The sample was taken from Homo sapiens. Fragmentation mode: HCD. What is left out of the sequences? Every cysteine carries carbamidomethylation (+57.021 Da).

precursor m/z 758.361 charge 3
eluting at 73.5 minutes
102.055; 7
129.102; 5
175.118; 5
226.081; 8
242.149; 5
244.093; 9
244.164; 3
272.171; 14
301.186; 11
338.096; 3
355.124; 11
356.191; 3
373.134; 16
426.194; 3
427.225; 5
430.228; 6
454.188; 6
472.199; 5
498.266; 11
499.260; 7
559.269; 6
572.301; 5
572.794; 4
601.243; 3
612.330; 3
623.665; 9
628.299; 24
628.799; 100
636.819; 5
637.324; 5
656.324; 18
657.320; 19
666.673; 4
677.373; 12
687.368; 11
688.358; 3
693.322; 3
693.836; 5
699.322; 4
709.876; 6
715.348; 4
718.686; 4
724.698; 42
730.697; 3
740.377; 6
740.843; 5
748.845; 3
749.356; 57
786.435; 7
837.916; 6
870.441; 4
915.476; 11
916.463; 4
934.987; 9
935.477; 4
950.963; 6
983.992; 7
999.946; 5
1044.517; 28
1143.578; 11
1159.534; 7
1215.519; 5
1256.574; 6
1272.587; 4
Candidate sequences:
1. VADTENKENEVEEVKEEGPK | firm
Explained intensity: 37%
Protein: SERPINE1 mRNA-binding protein 1 (SERBP1, Q8NC51)
Organism: Homo sapiens
Stretches of unproven order: V1-E8, P19-K20
Interpreted peaks: E immonium at 102.055, y1-H2O at 129.102, y2 at 244.164, y3 at 301.186, int. ENE-H2O at 355.124, int. ENE at 373.134, y4 at 430.228, int. ENEV at 472.199, y5 at 559.269, y10 2+ at 572.301, y11-NH3 2+ at 628.299, y11 2+ at 636.819, y11 2+ 13C at 637.324, y6 at 687.368, y12 2+ at 693.836, y13-H2O 2+ at 749.356, y7 at 786.435, y8 at 915.476, y9 at 1044.517, y10 at 1143.578